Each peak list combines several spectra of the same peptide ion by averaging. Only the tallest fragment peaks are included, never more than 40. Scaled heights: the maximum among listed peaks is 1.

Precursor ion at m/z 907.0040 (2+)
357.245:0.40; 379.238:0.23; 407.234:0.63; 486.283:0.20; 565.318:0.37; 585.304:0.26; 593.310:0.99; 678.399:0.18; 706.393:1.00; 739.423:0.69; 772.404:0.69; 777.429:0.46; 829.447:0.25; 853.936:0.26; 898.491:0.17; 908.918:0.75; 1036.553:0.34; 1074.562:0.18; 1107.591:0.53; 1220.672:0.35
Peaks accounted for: 357.245 y3 +PLK, 486.283 y4 +E, 739.423 y7 +PGV, 1036.553 y10 +EPA, 1107.591 y11 +A, 1220.672 y12 +I, 772.404 y14++ +HW, 407.234 b4, 593.310 b5 +W, 706.393 b6 +I, 777.429 b7 +A, 1074.562 b10 +EPA, 379.238 a4, 565.318 a5, 678.399 a6
Putative IDs:
- GVLHWIAEPAPGVEPLK (99%)
Mods: none
Formula: C86H133N21O22
Matched intensity: 81%
Backbone bonds with an ion: 8 of 16
Order taken from the database: G1-L3, E8-A10, P11-V13, P15-K17

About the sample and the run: The specimen is from Zea mays. Fragmentation by CID.